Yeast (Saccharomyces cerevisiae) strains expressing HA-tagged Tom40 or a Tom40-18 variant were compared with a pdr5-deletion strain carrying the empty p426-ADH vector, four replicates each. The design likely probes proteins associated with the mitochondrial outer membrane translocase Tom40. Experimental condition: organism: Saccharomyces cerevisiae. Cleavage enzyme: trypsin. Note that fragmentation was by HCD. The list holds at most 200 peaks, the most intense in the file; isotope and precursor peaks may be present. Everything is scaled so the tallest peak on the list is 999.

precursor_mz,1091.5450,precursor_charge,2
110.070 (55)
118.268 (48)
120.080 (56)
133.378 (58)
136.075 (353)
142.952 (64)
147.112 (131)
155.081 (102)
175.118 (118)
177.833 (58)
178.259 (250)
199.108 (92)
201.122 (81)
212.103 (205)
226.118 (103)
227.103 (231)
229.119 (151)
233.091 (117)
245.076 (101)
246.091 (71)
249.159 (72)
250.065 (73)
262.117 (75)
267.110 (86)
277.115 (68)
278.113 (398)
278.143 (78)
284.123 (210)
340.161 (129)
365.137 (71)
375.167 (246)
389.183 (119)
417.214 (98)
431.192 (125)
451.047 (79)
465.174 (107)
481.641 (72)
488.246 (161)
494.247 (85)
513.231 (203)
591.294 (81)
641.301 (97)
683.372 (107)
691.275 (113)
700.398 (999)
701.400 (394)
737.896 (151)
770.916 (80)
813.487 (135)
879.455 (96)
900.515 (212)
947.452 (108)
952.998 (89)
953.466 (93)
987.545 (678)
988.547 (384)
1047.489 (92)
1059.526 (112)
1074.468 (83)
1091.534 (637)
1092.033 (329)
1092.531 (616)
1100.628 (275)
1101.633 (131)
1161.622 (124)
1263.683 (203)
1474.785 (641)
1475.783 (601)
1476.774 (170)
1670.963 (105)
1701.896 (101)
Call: YNFGPEPNYISSLPNQTLK
Probability: 99%
Not ruled out: none
Molecular formula: C100H148N24O31 | Calculated monoisotopic mass: 2181.0742 Da | Error: +0.6 ppm | Backbone bonds with an ion: 10 of 18 | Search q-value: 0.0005 | Measured neutral mass: 2181.075 Da
Fragment matches:
120.080 Imm-F
136.075 Imm-Y
147.112 y(1)
155.081 int(GP)
199.108 int(PE-CO)
201.122 int(IS)
212.103 int(PN)
227.103 int(PE)
262.117 int(NF)
278.113 b(2)
284.123 int(GPE)
340.161 int(PNQ)
375.167 int(PNY)
431.192 int(FGPE)
465.174 b(4)-NH3
488.246 int(PNYI)
683.372 y(6)-NH3
691.275 b(6)-NH3
700.398 y(6)
701.400 y(6) iso1
737.896 y(13)²⁺
813.487 y(7)
879.455 y(16)²⁺
900.515 y(8)
952.998 y(17)²⁺
987.545 y(9)
988.547 y(9) iso1
1100.628 y(10)
1101.633 y(10) iso1
1263.683 y(11)
1474.785 y(13)
1475.783 y(13) iso1
1476.774 y(13) iso2